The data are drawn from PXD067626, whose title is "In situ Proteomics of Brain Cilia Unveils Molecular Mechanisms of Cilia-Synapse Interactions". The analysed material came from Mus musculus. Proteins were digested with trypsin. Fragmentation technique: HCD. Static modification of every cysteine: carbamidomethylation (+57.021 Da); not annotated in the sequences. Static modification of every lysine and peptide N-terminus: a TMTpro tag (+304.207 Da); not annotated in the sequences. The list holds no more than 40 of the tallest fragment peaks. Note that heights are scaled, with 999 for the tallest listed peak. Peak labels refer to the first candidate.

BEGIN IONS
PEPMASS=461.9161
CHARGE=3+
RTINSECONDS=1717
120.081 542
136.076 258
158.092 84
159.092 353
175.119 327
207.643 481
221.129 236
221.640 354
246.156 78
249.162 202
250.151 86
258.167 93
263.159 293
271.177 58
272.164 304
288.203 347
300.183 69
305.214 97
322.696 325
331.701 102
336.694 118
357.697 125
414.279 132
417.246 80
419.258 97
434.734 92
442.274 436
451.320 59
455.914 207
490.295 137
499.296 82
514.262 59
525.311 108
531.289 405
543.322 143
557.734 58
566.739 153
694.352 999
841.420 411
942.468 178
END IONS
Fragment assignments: imm. F at 120.081, imm. Y at 136.076, y1-NH3 at 158.092, y1 at 175.119, b1++ at 221.640, b2-H2O++ at 263.159, y2-NH3 at 271.177, b2++ at 272.164, y2 at 288.203, whole tag at 305.214, b3-H2O++ at 336.694, a1 at 414.279, y3 at 417.246, b1 at 442.274, precursor-H2O+++ at 455.914, y4-NH3 at 514.262, b2-H2O at 525.311, y4 at 531.289, b2 at 543.322, y5 at 694.352, y6 at 841.420, y7 at 942.468
Rank 1: HTFYNELR (99%)
Modifications: only the fixed ones
Elemental formula: C57[13C]7H95N15[15N]2O17
Calculated monoisotopic mass: 1382.7267 Da
Bonds covered: 7 of 7
Cleavage: one end was not made by the enzyme
Stretches of unproven order: none